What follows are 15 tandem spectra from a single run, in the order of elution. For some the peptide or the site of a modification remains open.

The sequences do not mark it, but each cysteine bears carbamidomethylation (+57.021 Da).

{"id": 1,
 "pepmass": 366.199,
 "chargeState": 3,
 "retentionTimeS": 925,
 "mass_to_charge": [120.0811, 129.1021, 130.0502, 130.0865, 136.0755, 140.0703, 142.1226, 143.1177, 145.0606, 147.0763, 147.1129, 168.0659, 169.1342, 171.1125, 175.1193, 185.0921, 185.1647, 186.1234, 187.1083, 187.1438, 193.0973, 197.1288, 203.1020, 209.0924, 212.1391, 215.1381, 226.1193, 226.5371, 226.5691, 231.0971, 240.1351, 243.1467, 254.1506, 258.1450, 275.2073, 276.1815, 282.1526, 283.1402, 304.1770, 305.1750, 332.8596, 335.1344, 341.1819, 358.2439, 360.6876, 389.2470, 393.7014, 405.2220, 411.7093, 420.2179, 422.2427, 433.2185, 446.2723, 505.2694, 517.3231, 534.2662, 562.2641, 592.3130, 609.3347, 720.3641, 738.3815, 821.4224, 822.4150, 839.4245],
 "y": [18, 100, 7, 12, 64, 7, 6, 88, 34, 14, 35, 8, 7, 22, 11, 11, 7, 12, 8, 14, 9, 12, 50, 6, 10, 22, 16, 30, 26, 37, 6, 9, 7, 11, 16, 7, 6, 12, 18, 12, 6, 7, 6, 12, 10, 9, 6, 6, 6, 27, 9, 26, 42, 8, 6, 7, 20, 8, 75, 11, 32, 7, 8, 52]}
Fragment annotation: 147.11 y1, 275.21 y2, 422.24 y3, 304.18 b2, 433.22 b3, 562.26 b4, 129.10 y1-H2O, 130.09 y1-NH3, 358.24 y3-CH4SO, 276.18 a2, 405.22 a3, 534.27 a4, 120.08 immonium F
Interpretation: RFEELM[+15.9949]KK
Probability correct: 75%
Competing matches: RFEEIM[+15.9949]KK (10%)
The sequence fits with Ile and with Leu.
Measured neutral mass: 1095.575 Da
Likely interfering peptide: SGITEYGNKK, 3+, precursor 366.19. Ions: 145.06 b2, 258.15 b3, 446.27 y4, 609.33 y5, 738.38 y6, 839.42 y7

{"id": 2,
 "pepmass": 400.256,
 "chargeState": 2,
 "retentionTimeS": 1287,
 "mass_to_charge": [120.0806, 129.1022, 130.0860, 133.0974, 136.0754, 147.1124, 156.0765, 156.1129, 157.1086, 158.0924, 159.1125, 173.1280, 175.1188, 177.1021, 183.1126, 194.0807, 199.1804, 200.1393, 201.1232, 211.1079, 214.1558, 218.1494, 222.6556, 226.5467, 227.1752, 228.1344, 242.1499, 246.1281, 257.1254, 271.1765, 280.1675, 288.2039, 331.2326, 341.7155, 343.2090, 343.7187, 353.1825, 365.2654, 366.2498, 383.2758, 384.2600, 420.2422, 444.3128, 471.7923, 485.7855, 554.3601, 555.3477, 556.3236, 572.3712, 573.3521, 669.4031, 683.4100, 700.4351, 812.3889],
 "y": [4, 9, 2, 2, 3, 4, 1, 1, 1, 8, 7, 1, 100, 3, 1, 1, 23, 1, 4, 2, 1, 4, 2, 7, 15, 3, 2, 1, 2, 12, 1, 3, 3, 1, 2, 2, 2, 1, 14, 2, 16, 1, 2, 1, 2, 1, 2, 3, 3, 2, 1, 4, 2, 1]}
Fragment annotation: 147.11 y1, 218.15 y2, 331.23 y3, 444.31 y4, 572.37 y5, 700.44 y6, 228.13 b2, 129.10 y1-H2O, 130.09 y1-NH3, 201.12 y2-NH3, 555.35 y5-NH3, 683.41 y6-NH3, 211.11 b2-NH3, 200.14 a2
Interpretation: VQQIIAK
Probability correct: 90%
Competing matches: nothing close
Formula: C36H66N10O10
Intensity explained: 15%
Cleavages seen: 6 of 6
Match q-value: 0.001
Measured neutral mass: 798.497 Da
Order not shown by the fragments: none

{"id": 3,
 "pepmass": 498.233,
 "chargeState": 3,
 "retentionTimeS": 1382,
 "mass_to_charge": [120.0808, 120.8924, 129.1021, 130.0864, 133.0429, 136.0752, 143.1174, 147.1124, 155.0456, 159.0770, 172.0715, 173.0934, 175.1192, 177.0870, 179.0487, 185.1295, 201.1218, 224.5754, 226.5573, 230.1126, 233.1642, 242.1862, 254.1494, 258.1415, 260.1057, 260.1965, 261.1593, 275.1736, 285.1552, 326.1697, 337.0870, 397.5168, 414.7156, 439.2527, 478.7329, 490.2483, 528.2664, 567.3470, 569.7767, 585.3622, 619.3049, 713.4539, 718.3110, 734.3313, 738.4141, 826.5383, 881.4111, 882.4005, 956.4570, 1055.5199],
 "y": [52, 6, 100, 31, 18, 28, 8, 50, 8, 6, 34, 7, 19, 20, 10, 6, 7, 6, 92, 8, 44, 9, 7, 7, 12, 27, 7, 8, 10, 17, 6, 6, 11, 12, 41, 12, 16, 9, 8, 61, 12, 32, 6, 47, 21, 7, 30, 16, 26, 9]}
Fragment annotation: 177.09 y2, 185.13 b2, 956.46 b8, 478.73 b8^2+, 1055.52 b9, 528.27 b9^2+, 159.08 y2-H2O, 133.04 immonium C(cam), 136.08 immonium Y
Interpretation: ALHRGYEEVTCSA
Probability correct: 90%
Competing matches: nothing close
Formula: C62H97N19O22S
Intensity explained: 16%
Cleavages seen: 4 of 12
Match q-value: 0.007
Measured neutral mass: 1491.677 Da
Order not shown by the fragments: A1-L2, H3-E8, T10-C11, S12-A13

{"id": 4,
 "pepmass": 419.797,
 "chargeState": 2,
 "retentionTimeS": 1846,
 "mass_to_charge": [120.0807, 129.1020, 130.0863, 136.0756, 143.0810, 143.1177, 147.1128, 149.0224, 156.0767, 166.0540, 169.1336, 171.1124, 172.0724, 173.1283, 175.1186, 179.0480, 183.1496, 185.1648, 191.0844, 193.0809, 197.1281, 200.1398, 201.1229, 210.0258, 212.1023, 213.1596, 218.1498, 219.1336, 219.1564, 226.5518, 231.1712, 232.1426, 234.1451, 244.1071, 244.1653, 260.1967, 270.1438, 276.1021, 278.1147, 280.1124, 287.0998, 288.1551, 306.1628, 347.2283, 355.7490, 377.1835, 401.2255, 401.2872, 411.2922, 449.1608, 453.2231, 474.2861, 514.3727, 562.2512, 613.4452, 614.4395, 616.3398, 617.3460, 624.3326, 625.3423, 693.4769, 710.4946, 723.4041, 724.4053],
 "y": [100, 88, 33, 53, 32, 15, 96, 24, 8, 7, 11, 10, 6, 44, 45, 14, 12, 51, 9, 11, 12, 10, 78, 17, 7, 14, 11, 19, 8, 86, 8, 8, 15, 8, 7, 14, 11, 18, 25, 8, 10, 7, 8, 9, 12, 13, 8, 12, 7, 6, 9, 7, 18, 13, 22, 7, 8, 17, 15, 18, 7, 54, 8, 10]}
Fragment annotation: 175.12 y1, 401.29 y3, 514.37 y4, 613.45 y5, 710.49 y6, 355.75 y6^2+, 693.48 y6-NH3, 411.29 p-NH3^2+
Interpretation: KPVILLR
Probability correct: 90%
Competing matches: nothing close
Formula: C40H75N11O8
Intensity explained: 13%
Cleavages seen: 5 of 6
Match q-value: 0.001
Measured neutral mass: 837.579 Da
Order not shown by the fragments: none

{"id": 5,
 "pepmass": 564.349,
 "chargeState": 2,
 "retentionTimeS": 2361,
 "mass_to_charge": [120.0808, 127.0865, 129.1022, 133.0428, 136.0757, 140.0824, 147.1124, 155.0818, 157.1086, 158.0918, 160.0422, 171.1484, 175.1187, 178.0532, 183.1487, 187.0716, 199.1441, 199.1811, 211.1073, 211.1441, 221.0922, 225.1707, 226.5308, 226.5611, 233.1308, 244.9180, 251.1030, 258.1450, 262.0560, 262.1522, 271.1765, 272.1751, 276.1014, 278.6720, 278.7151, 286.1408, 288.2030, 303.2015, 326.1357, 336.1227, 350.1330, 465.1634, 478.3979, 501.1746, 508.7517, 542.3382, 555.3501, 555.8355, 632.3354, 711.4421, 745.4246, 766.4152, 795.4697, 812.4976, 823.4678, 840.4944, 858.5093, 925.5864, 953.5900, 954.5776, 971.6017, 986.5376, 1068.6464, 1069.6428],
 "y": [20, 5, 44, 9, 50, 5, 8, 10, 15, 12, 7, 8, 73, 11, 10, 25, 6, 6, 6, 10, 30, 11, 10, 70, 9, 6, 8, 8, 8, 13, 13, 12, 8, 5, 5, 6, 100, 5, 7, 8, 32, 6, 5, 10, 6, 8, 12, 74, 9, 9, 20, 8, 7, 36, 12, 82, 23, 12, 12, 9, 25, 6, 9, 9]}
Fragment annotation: 175.12 y1, 288.20 y2, 632.34 y6, 745.42 y7, 858.51 y8, 971.60 y9, 711.44 b7, 840.49 b8, 953.59 b9, 157.11 y1-H2O, 158.09 y1-NH3, 271.18 y2-NH3, 954.58 y9-NH3, 823.47 b8-NH3, 812.50 a8, 925.59 a9, 555.35 p-H2O^2+, 555.84 p-NH3^2+, 187.07 int. GE
Interpretation: RLILTGGEIR
Probability correct: 99%
Competing matches: nothing close
Formula: C49H90N16O14
Intensity explained: 51%
Cleavages seen: 7 of 9
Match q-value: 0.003
Measured neutral mass: 1126.683 Da
Order not shown by the fragments: T5-G7

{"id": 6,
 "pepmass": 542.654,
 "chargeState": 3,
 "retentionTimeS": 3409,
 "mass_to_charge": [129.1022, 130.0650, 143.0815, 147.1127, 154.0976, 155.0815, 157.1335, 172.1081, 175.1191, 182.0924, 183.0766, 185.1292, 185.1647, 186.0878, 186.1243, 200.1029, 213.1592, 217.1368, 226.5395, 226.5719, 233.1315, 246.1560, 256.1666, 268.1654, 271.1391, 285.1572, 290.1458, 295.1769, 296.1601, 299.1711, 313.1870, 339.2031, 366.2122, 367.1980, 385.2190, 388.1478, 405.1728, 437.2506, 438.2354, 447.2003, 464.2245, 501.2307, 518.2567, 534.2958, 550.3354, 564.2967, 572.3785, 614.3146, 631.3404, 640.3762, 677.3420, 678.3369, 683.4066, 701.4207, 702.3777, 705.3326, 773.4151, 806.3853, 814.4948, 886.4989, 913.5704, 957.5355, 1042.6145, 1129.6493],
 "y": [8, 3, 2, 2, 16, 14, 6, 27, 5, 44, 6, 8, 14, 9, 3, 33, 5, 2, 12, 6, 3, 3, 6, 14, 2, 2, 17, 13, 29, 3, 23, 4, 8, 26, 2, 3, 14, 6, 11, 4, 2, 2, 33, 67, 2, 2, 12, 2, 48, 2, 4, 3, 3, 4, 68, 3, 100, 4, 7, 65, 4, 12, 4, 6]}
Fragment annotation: 147.11 y1, 572.38 y5, 701.42 y6, 814.49 y7, 913.57 y8, 1042.61 y9, 1129.65 y10, 213.16 b2, 129.10 y1-H2O, 683.41 y6-H2O, 185.16 a2
Interpretation: VLANVSEVIEPSKIK
Probability correct: 90%
Competing matches: nothing close
Formula: C73H128N18O23
Intensity explained: 8%
Cleavages seen: 8 of 14
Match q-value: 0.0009
Measured neutral mass: 1624.940 Da
Order not shown by the fragments: V1-L2, A3-V5, P11-I14

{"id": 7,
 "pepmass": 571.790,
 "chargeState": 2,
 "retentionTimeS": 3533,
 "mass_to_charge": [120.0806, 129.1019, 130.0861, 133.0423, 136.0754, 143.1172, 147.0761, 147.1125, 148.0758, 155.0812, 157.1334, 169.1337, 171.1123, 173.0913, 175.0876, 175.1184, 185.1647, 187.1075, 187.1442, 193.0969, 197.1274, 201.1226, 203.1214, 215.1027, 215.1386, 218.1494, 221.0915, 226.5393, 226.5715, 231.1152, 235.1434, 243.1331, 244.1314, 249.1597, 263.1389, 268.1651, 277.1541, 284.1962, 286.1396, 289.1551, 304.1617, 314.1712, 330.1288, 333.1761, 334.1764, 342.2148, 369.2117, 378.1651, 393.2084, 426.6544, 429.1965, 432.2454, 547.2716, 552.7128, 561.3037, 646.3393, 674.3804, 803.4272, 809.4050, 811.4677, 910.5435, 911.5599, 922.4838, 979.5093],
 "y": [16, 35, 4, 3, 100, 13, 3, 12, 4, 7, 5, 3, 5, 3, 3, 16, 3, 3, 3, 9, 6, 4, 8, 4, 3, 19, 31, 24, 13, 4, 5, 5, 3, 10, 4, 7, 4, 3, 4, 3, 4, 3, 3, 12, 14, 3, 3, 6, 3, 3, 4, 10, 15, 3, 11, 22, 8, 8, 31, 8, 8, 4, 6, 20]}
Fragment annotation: 147.11 y1, 218.15 y2, 333.18 y3, 432.25 y4, 547.27 y5, 646.34 y6, 809.41 y7, 922.48 y8, 979.51 y9, 221.09 b2, 334.18 b3, 129.10 y1-H2O, 130.09 y1-NH3, 201.12 y2-NH3, 193.10 a2, 143.12 int. GL-CO, 171.11 int. GL, 187.11 int. VD-CO, 215.10 int. VD, 235.14 int. YV-CO, 249.16 int. LY-CO, 263.14 int. YV, 277.15 int. LY, 286.14 int. VDA, 314.17 int. VDV, 330.13 int. DVD, 378.17 int. YVD, 429.20 int. VDVD, 136.08 immonium Y
Interpretation: YGLYVDVDAK
Probability correct: 99%
Competing matches: nothing close
Formula: C53H79N11O17
Intensity explained: 66%
Cleavages seen: 9 of 9
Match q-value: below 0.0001
Measured neutral mass: 1141.565 Da
Order not shown by the fragments: none

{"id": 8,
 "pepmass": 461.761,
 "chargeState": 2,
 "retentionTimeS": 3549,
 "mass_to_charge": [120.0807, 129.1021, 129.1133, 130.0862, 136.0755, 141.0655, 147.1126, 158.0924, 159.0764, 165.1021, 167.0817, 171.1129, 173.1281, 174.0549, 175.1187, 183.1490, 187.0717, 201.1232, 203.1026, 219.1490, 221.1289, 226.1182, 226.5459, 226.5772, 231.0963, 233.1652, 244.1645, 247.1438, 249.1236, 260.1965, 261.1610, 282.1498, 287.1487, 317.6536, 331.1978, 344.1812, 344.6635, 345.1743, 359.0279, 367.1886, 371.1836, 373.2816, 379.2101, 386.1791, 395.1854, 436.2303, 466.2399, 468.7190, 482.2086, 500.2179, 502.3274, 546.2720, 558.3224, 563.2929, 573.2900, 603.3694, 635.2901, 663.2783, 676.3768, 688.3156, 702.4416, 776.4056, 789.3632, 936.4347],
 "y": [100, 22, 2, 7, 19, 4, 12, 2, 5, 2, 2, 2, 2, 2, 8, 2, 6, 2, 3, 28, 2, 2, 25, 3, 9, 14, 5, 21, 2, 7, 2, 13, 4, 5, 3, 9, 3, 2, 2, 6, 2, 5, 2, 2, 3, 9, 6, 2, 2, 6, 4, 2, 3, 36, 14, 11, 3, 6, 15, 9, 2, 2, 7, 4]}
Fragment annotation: 175.12 y1, 466.24 y4, 563.29 y5, 282.15 y5^2+, 676.38 y6, 247.14 b2, 158.09 y1-NH3, 546.27 y5-NH3, 219.15 a2, 226.12 int. PGA, 120.08 immonium F, 129.11 immonium R, 136.08 immonium Y
Interpretation: FVLPGAYR
Probability correct: 90%
Competing matches: nothing close
Formula: C45H67N11O10
Intensity explained: 49%
Cleavages seen: 4 of 7
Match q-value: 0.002
Measured neutral mass: 921.507 Da
Order not shown by the fragments: F1-V2, G5-Y7

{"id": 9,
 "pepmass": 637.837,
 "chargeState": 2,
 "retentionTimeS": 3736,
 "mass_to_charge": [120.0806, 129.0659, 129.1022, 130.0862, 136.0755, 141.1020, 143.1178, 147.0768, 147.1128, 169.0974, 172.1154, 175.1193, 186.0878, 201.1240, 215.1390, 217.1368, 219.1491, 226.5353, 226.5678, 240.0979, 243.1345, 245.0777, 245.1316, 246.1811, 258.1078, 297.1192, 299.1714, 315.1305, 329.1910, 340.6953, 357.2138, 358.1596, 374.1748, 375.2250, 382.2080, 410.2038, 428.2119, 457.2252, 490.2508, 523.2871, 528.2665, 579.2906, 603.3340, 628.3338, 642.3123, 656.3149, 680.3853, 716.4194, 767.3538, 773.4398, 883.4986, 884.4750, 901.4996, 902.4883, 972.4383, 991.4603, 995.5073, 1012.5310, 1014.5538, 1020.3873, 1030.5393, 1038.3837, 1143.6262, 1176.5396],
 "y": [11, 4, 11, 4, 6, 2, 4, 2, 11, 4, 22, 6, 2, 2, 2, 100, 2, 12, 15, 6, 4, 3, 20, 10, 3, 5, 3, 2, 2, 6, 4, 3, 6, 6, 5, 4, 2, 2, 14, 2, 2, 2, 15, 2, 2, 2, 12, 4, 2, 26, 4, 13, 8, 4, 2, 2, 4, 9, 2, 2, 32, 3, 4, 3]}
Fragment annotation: 147.11 y1, 246.18 y2, 375.23 y3, 490.25 y4, 603.33 y5, 716.42 y6, 773.44 y7, 901.50 y8, 1030.54 y9, 1143.63 y10, 245.13 b2, 374.17 b3, 129.10 y1-H2O, 130.09 y1-NH3, 357.21 y3-H2O, 884.48 y8-NH3, 1012.53 y9-H2O, 217.14 a2, 186.09 int. QG, 215.14 int. IE-CO, 240.10 int. EQ-H2O, 243.13 int. IE, 245.08 int. DE, 258.11 int. EQ, 297.12 int. EQG-H2O, 299.17 int. QGL, 315.13 int. EQG, 358.16 int. IDE, 428.21 int. IEQG
Interpretation: MIEQGLIDEVK
Probability correct: 99%
Competing matches: nothing close
Formula: C55H95N13O19S
Intensity explained: 67%
Cleavages seen: 10 of 10
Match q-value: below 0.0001
Measured neutral mass: 1273.659 Da
Order not shown by the fragments: none

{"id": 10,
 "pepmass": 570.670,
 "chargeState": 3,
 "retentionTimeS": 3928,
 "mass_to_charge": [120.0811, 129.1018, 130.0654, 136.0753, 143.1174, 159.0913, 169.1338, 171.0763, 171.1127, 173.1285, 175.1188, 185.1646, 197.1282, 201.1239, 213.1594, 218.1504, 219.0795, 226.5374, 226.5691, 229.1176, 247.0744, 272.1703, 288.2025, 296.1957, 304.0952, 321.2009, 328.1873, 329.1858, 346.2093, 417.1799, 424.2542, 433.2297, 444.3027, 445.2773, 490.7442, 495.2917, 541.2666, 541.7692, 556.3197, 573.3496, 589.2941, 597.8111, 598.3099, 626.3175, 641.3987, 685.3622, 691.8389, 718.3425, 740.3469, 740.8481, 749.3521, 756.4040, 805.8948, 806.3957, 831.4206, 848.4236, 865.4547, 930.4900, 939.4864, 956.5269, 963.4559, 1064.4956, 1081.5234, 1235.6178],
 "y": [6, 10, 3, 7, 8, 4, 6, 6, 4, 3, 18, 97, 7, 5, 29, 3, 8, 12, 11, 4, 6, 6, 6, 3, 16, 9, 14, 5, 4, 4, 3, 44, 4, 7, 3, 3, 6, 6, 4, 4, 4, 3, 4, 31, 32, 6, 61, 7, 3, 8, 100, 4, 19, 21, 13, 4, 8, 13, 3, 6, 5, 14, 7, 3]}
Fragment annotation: 218.15 y2, 346.21 y3, 445.28 y4, 641.40 y6, 321.20 y6^2+, 201.12 b2, 956.53 b8, 129.10 y1-H2O, 329.19 y3-NH3, 939.49 b8-NH3, 173.13 a2, 159.09 immonium W
Interpretation: VTKIEWQAIPVVQAK
Probability correct: 90%
Competing matches: nothing close
Formula: C80H132N20O21
Intensity explained: 12%
Cleavages seen: 6 of 14
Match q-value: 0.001
Measured neutral mass: 1708.988 Da
Order not shown by the fragments: V1-T2, K3-A8, P10-V11, A14-K15

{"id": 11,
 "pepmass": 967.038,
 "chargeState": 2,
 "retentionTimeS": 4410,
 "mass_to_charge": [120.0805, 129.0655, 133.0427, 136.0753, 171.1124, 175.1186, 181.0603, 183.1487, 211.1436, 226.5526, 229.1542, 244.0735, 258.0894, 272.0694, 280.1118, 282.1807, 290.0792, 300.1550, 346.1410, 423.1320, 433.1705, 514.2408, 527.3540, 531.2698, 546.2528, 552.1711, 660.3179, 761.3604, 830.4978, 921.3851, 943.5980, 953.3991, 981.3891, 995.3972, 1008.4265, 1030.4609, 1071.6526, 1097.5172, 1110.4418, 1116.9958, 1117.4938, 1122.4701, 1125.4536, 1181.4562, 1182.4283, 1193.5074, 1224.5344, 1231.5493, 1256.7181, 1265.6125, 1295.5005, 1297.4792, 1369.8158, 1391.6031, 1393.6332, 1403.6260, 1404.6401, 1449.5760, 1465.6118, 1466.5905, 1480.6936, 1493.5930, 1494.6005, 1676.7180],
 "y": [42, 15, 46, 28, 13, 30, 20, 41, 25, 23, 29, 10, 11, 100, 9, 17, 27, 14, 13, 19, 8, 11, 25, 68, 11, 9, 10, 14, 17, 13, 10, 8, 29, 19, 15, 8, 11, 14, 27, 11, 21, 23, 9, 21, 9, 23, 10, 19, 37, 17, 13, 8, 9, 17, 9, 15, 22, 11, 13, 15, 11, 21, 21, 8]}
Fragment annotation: 527.35 y5, 830.50 y8, 1256.72 y12, 1369.82 y13, 171.11 b2, 300.16 b3, 229.15 y2-NH3, 546.25 b5-H2O, 136.08 immonium Y
Interpretation: LGEYTIGQQITTTPAIVK
Probability correct: 90%
Competing matches: nothing close
Formula: C87H145N21O28
Intensity explained: 15%
Cleavages seen: 6 of 17
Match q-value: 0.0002
Measured neutral mass: 1932.061 Da
Order not shown by the fragments: L1-G2, Y4-T5, G7-I10, P14-K18

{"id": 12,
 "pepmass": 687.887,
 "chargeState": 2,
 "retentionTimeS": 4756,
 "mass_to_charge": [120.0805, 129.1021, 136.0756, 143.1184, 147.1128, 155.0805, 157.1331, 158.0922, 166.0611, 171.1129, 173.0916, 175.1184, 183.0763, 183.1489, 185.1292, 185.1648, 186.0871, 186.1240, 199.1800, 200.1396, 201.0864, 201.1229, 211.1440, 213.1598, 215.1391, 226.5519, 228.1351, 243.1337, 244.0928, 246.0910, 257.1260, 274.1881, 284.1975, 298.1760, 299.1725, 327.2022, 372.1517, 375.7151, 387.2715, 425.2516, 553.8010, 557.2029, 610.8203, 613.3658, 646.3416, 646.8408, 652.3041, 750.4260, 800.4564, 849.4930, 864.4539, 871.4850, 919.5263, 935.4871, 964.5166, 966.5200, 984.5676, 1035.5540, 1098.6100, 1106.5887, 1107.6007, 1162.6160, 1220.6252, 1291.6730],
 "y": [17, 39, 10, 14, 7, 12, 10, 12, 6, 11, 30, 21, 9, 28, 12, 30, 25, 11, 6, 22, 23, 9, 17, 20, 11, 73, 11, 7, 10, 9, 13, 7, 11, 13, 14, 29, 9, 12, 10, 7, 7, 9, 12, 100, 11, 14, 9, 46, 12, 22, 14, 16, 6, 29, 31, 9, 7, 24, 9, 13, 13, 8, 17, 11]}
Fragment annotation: 147.11 y1, 652.30 y5, 864.45 y7, 935.49 y8, 1162.62 y10, 213.16 b2, 327.20 b3, 129.10 y1-H2O, 800.46 y7-CH4SO, 871.49 y8-CH4SO, 984.57 y9-CH4SO, 1098.61 y10-CH4SO, 185.16 a2
Interpretation: LVNIALVQEM[+15.9949]TK
Probability correct: 90%
Competing matches: nothing close
Formula: C60H107N15O19S
Intensity explained: 21%
Cleavages seen: 6 of 11
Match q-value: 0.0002
Measured neutral mass: 1373.759 Da
Order not shown by the fragments: L1-V2, L6-V7, Q8-T11

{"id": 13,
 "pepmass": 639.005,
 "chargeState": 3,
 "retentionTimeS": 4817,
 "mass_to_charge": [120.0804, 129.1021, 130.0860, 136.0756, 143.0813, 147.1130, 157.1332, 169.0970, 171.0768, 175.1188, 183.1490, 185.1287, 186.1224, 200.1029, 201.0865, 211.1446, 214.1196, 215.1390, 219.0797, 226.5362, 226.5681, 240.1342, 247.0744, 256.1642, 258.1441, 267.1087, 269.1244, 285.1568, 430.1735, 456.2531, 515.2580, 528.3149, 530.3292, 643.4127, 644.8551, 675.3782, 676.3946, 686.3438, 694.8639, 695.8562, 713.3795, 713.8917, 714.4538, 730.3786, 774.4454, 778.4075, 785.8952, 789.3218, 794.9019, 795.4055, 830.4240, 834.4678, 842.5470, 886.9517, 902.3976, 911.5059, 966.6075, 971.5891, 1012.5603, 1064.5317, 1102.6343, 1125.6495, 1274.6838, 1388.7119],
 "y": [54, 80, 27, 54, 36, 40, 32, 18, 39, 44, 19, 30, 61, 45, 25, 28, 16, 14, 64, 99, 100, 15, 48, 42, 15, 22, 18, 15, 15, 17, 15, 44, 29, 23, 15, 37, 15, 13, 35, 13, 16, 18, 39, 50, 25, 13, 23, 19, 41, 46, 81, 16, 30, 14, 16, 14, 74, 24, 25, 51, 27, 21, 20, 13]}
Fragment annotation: 175.12 y1, 530.33 y4, 643.41 y5, 714.45 y6, 842.55 y7, 971.59 y8, 1102.63 y9, 1274.68 y11, 1388.71 y12, 694.86 y12^2+, 730.38 y13^2+, 794.90 y14^2+, 830.42 y15^2+, 886.95 y16^2+, 143.08 b2, 256.16 b3, 456.25 b5, 686.34 y12-NH3^2+, 785.90 y14-H2O^2+, 795.41 y14^2+ isotope
Interpretation: AALAEANGDMEKAIEILR
Probability correct: 99%
Competing matches: nothing close
Formula: C81H139N23O28S
Intensity explained: 31%
Cleavages seen: 13 of 17
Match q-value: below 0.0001
Measured neutral mass: 1913.993 Da
Order not shown by the fragments: G8-D9, E15-L17
Likely interfering peptide: DMIEHYITHVFPNGLK, 3+, precursor 638.66. Ions: 147.11 y1, 247.07 b2, 528.31 y5, 675.38 y6, 774.45 y7, 789.32 b6, 911.51 y8, 1012.56 y9

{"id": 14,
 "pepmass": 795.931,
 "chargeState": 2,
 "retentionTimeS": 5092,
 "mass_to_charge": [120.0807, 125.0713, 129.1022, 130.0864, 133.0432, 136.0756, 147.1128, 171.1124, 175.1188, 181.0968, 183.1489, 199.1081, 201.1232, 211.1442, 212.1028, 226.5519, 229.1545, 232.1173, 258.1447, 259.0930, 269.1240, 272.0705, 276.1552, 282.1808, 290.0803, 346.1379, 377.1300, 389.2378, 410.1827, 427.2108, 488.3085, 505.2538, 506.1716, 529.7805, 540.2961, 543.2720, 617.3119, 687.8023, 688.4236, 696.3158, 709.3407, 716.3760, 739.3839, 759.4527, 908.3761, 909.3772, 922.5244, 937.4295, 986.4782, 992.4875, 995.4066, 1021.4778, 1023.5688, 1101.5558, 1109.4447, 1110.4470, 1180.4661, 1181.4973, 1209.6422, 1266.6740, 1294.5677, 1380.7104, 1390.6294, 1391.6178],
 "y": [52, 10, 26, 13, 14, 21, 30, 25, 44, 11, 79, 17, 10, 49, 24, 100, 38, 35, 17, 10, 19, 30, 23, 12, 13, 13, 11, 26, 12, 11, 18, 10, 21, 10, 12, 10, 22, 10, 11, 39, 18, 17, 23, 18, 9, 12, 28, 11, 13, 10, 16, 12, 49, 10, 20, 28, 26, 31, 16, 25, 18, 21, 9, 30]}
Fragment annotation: 147.11 y1, 276.16 y2, 389.24 y3, 488.31 y4, 688.42 y6, 759.45 y7, 922.52 y8, 1023.57 y9, 1209.64 y10, 1266.67 y11, 1380.71 y12, 739.38 y13^2+, 211.14 b2, 129.10 y1-H2O, 130.09 y1-NH3, 258.14 y2-H2O, 986.48 b9-H2O, 183.15 a2, 269.12 int. PNG, 136.08 immonium Y
Interpretation: LPNGWTYATVVLEK
Probability correct: 99%
Competing matches: nothing close
Formula: C75H115N17O21
Intensity explained: 37%
Cleavages seen: 12 of 13
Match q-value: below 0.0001
Measured neutral mass: 1589.847 Da
Order not shown by the fragments: T9-V10

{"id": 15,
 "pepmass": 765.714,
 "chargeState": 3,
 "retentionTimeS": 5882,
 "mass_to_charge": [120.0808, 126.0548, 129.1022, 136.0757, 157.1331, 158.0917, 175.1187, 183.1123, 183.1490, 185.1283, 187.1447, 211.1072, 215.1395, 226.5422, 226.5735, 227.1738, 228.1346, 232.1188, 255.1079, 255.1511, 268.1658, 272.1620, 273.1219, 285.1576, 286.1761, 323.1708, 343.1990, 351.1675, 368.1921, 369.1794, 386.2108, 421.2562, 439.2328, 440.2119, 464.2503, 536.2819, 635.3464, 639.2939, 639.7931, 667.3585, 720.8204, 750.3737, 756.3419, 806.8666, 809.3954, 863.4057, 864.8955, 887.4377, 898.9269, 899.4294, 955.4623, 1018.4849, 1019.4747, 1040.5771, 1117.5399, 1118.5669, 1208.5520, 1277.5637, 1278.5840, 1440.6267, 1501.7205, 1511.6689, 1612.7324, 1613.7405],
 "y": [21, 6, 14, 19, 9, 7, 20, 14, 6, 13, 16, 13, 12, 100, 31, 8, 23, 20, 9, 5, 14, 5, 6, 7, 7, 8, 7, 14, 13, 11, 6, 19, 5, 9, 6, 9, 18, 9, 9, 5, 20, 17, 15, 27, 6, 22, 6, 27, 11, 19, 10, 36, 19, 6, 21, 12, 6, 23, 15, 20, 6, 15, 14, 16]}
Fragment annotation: 175.12 y1, 421.26 y3, 536.28 y4, 635.35 y5, 750.37 y6, 887.44 y7, 1018.48 y8, 1117.54 y9, 1277.56 y10, 639.29 y10^2+, 1440.63 y11, 720.82 y11^2+, 1511.67 y12, 756.34 y12^2+, 1612.73 y13, 806.87 y13^2+, 863.41 y14^2+, 898.93 y15^2+, 955.46 y16^2+, 228.13 b2, 285.16 b3, 386.21 b4, 158.09 y1-NH3, 211.11 b2-NH3, 368.19 b4-H2O, 369.18 b4-NH3, 157.13 int. LA-CO, 185.13 int. LA, 187.14 int. TL-CO, 215.14 int. TL, 268.17 int. TLA-H2O, 272.16 int. GTL, 286.18 int. TLA, 343.20 int. GTLA, 120.08 immonium F, 136.08 immonium Y, 639.79 y10^2+ isotope, 899.43 y15^2+ isotope, 1613.74 y13 isotope
Interpretation: LNGTLALTAYCVMHDVDFVR
Probability correct: 99%
Competing matches: nothing close
Formula: C101H159N27O30S2
Intensity explained: 64%
Cleavages seen: 17 of 19
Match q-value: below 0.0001
Measured neutral mass: 2294.120 Da
Order not shown by the fragments: L1-N2, F18-V19

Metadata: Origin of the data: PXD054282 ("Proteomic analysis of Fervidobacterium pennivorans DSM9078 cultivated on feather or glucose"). The sample was taken from Fervidobacterium pennivorans DSM 9078. The study asks which enzymes the thermophilic anaerobe Fervidobacterium pennivorans DSM 9078 uses to degrade chicken feather keratin. Cells were grown with feather or glucose as the sole carbon source, and both the cellular proteome and the exoproteome were analysed by label-free shotgun proteomics. Sample details: strain: DSM 9078; genome: CP003260. Cleaved with trypsin. Measured on Orbitrap Exploris 480.